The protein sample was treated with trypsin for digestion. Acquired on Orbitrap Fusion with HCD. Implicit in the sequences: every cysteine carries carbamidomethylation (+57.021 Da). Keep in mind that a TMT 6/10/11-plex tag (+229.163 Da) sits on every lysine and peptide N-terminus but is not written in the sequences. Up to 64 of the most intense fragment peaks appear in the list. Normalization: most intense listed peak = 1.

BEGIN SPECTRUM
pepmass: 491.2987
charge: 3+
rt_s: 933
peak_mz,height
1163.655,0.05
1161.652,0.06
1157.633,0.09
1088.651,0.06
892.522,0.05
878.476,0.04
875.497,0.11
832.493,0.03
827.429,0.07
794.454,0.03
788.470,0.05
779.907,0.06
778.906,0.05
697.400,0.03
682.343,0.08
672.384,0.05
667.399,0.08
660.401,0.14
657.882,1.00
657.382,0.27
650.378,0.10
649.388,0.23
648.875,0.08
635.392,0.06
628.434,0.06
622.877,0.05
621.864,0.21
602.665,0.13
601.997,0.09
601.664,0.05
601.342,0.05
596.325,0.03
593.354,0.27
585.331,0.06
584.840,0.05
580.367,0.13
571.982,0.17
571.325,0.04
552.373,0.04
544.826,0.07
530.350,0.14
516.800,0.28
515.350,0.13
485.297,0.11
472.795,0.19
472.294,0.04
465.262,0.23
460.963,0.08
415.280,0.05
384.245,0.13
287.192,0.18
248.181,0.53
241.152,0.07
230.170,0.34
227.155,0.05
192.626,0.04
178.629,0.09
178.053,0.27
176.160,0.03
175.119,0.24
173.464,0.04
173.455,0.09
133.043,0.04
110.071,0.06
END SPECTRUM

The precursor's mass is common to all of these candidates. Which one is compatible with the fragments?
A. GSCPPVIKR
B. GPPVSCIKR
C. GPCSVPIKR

The answer is B, GPPVSCIKR.

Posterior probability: 99%
Annotation: 175.119 = y1, 892.522 = y5, 1088.651 = y7, 544.826 = y7++, 593.354 = y8++, 287.192 = b1, 384.245 = b2, 580.367 = b4, 667.399 = b5, 827.429 = b6, 649.388 = b8++, 515.350 = y2-NH3, 628.434 = y3-NH3, 788.470 = y4-NH3, 875.497 = y5-NH3, 584.840 = y8-NH3++, 552.373 = a4, 485.297 = p-H2O+++, 133.043 = imm. C(cam), 230.170 = whole tag